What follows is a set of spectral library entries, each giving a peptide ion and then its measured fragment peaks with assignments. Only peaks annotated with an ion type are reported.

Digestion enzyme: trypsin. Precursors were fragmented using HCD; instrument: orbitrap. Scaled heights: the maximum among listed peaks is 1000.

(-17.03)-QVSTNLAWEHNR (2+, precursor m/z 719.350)
102.06/39 <imm E>
110.07/167 <imm H>
159.09/106 <imm W>
161.09/137 <int. ST-CO>
171.08/189 <int. ST-H2O>
175.12/297 <y_1>
183.11/289 <a_2>
189.09/88 <int. ST>
198.09/50 <int. TN-H2O>
200.14/103 <int. NL-CO>
211.11/114 <b_2>
216.10/223 <int. TN>
228.14/77 <int. NL>
249.10/76 <int. EH-H2O>
267.11/75 <int. EH>
272.14/70 <y_2-NH3>
280.13/56 <b_3-H2O>
285.12/125 <int. STN-H2O>
289.16/204 <y_2>
298.14/241 <b_3>
303.13/178 <int. STN>
381.18/290 <b_4-H2O>
399.19/78 <b_4>
406.70/40 <y_6++>
409.20/136 <y_3-NH3>
426.22/428 <y_3>
485.24/37 <a_5>
495.22/130 <b_5-H2O>
513.23/151 <b_5>
537.26/37 <y_4-H2O>
538.24/65 <y_4-NH3>
555.27/404 <y_4>
626.32/251 <b_6>
724.32/94 <y_5-NH3>
741.35/772 <y_5>
795.36/106 <y_6-NH3>
812.38/1000 <y_6>
925.47/344 <y_7>
1022.49/90 <y_8-NH3>
1039.51/261 <y_8>
1140.56/59 <y_9>
1227.59/36 <y_10>
Posterior probability: 99%

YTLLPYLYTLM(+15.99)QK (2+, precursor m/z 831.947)
101.07/105 <imm Q>
129.10/347 <y_1-H2O>
130.09/66 <y_1-NH3>
136.08/983 <imm Y>
147.11/156 <y_1>
187.14/85 <int. TL-CO>
197.13/57 <int. TL-H2O>
215.14/241 <int. TL>
233.13/304 <int. PY-CO>
237.12/310 <a_2>
247.11/1000 <b_2-H2O>
249.16/62 <int. YL-CO>
258.14/65 <y_2-NH3>
261.12/371 <int. PY>
265.12/562 <b_2>
275.17/63 <y_2>
277.15/69 <int. YL>
358.21/107 <y_3-CH4SO>
360.19/809 <b_3-H2O>
374.21/275 <int. LPY>
378.20/128 <b_3>
422.21/190 <y_3>
471.29/92 <y_4-CH4SO>
535.29/103 <y_4>
537.27/80 <int. PYLY>
572.34/119 <y_5-CH4SO>
636.34/113 <y_5>
638.32/102 <int. PYLYT>
733.39/107 <b_6-H2O>
735.40/116 <y_6-CH4SO>
751.41/53 <b_6>
799.40/130 <y_6>
848.49/104 <y_7-CH4SO>
912.49/76 <y_7>
1108.61/250 <y_9-CH4SO>
1172.61/174 <y_9>
Posterior probability: 99%